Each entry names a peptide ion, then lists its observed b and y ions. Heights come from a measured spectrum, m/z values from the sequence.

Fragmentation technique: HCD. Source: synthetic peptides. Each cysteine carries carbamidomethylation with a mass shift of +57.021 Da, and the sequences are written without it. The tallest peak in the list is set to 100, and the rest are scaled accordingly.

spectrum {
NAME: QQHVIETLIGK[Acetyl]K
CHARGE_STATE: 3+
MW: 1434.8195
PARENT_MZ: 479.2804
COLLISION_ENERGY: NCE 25
#Peak m/z, Height, assignment
147.113, 7, y1
244.166, 14, y4^2
300.708, 4, y5^2
303.672, 6, b5^2
317.218, 5, y2
351.231, 5, y6^2
368.193, 12, b6^2
374.240, 66, y3
394.183, 5, b3
415.753, 2, y7^2
418.717, 17, b7^2
475.259, 13, b8^2
487.324, 100, y4
493.252, 12, b4
600.408, 25, y5
606.336, 7, b5
701.456, 21, y6
735.378, 8, b6
830.498, 16, y7
836.426, 19, b7
949.510, 8, b8
}

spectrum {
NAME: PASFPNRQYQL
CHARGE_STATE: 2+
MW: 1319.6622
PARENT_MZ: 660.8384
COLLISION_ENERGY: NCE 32
#Peak m/z, Height, assignment
132.102, 4, y1
169.097, 33, b2
256.129, 31, b3
260.160, 3, y2
403.198, 6, b4
449.730, 2, b8^2
459.743, 5, y7^2
531.262, 4, b9^2
533.277, 2, y8^2
595.291, 6, b10^2
707.383, 4, y5
770.394, 2, b7
821.426, 5, y6
898.453, 5, b8
918.479, 100, y7
1061.516, 12, b9
1065.548, 16, y8
1152.580, 47, y9
1189.575, 4, b10
1223.617, 22, y10
}

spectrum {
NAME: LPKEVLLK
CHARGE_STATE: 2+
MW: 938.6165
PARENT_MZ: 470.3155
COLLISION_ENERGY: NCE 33
#Peak m/z, Height, assignment
147.113, 31, y1
211.144, 8, b2
260.197, 11, y2
339.239, 2, b3
365.247, 5, y6^2
373.281, 5, y3
413.773, 100, y7^2
468.282, 3, b4
472.349, 8, y4
567.350, 18, b5
601.392, 26, y5
680.434, 25, b6
729.487, 35, y6
793.518, 3, b7
826.540, 32, y7
}

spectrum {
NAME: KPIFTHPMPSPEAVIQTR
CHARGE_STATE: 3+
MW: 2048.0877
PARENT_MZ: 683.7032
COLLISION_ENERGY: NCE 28
#Peak m/z, Height, assignment
175.119, 7, y1
226.155, 5, b2
276.167, 2, y2
339.239, 3, b3
362.711, 14, b6^2
404.225, 5, y3
411.237, 15, b7^2
457.259, 90, y8^2
476.757, 41, b8^2
500.775, 7, y9^2
517.309, 17, y4
525.284, 1, b9^2
549.301, 73, y10^2
568.800, 15, b10^2
587.355, 2, b5
616.378, 13, y5
663.348, 13, y12^2
681.847, 6, b12^2
687.415, 23, y6
717.366, 10, b13^2
724.414, 60, b6
731.877, 2, y13^2
766.900, 5, b14^2
782.401, 2, y14^2
816.457, 9, y7
823.442, 2, b15^2
855.935, 10, y15^2
912.477, 14, y16^2
913.510, 53, y8
952.507, 48, b8
961.004, 44, y17^2
1000.542, 13, y9
1097.595, 100, y10
1136.592, 7, b10
1228.635, 2, y11
1325.688, 9, y12
}

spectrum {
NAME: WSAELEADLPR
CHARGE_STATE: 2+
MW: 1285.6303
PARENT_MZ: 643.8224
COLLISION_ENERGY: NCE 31
#Peak m/z, Height, assignment
175.119, 8, y1
272.172, 25, y2
274.119, 22, b2
345.156, 5, b3
385.256, 53, y3
474.198, 9, b4
500.283, 16, y4
571.320, 55, y5
587.282, 2, b5
700.362, 74, y6
813.446, 73, y7
942.489, 48, y8
1013.526, 100, y9
1100.558, 74, y10
}

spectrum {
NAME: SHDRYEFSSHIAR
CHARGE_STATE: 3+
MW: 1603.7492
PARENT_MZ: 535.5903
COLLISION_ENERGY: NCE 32
#Peak m/z, Height, assignment
175.119, 32, y1
225.098, 49, b2
246.156, 24, y2
248.617, 2, b4^2
248.653, 39, y4^2
292.169, 19, y5^2
330.148, 5, b5^2
335.685, 15, y6^2
340.125, 5, b3
359.240, 53, y3
394.670, 55, b6^2
409.219, 16, y7^2
468.204, 29, b7^2
496.226, 4, b4
496.299, 37, y4
511.720, 22, b8^2
555.236, 6, b9^2
583.331, 41, y5
623.765, 10, b10^2
633.323, 22, y10^2
659.290, 4, b5
670.363, 44, y6
690.836, 100, y11^2
759.366, 6, y12^2
788.332, 36, b6
817.432, 18, y7
935.401, 11, b7
946.474, 5, y8
1022.433, 8, b8
1109.465, 16, b9
}

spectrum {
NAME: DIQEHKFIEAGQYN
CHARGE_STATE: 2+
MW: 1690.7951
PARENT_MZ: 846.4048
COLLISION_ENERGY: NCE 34
#Peak m/z, Height, assignment
133.061, 65, y1
229.118, 27, b2
296.124, 100, y2
357.177, 25, b3
424.183, 3, y3
449.725, 3, b7^2
481.204, 2, y4
486.219, 14, b4
552.241, 4, y5
570.788, 6, b9^2
603.799, 1, y10^2
606.306, 6, b10^2
623.278, 30, b5
634.817, 8, b11^2
698.846, 10, b12^2
751.373, 30, b6
780.378, 3, b13^2
794.368, 1, y7
898.442, 24, b7
1011.526, 14, b8
1069.531, 2, y9
1140.568, 10, b9
1206.590, 2, y10
1211.605, 6, b10
1268.627, 5, b11
1396.686, 2, b12
}

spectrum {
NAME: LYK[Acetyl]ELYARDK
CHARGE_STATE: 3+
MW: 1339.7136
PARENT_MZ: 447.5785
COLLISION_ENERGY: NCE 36
#Peak m/z, Height, assignment
147.113, 7, y1
245.143, 1, y4^2
262.140, 7, y2
277.155, 9, b2
326.674, 5, y5^2
383.216, 3, y6^2
418.241, 15, y3
447.260, 22, b3
489.278, 61, y4
532.790, 23, y8^2
576.303, 10, b4
614.322, 6, y9^2
652.341, 96, y5
765.425, 83, y6
894.468, 100, y7
1064.573, 15, y8
}